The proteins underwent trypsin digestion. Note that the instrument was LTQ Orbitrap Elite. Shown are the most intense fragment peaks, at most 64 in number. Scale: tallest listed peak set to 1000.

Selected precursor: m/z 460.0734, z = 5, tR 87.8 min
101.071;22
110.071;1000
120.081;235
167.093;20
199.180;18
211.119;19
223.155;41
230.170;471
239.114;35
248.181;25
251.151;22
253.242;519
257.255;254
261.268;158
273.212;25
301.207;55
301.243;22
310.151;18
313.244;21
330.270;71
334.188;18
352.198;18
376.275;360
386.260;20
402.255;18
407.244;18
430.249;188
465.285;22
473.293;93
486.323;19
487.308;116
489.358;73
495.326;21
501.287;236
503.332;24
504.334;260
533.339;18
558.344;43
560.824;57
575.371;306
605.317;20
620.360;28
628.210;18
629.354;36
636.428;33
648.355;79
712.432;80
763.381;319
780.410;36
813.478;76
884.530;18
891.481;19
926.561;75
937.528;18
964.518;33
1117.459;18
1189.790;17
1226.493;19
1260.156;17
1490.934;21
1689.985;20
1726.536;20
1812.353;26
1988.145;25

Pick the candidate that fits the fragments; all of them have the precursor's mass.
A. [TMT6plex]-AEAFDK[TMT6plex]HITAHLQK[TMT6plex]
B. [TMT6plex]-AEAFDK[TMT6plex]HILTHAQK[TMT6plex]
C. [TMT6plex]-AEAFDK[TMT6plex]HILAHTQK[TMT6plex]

[TMT6plex]-AEAFDK[TMT6plex]HILTHAQK[TMT6plex], choice B. The matched b and y ions number 10 for A, 14 for B and 12 for C.

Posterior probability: 99%
Assignments:
y(1) +K[TMT6plex]	376.28
y(2) +Q	504.33
y(3) +A	575.37
y(4) +H	712.43
y(5) +T	813.48
y(5)++	407.24
y(6) +L	926.56
b(1) +[TMT6plex]-A	301.21
b(2) +E	430.25
b(3) +A	501.29
b(4) +F	648.36
b(5) +D	763.38
b(6)++ +K[TMT6plex]	560.82
b(7)++ +H	629.35
y(2)-H2O	486.32
y(2)-NH3	487.31
y(3)-NH3	558.34
a(1)	273.21
a(2)	402.26
a(3)	473.29
a(4)	620.36
int TH-CO	211.12
int HI-CO	223.16
int TH	239.11
int HI	251.15
int THA	310.15
int LTH-H2O	334.19
int LTH	352.20
int HILT	465.29
int K[TMT6plex]H	495.33
Q immonium	101.07
H immonium	110.07
F immonium	120.08
whole tag	230.17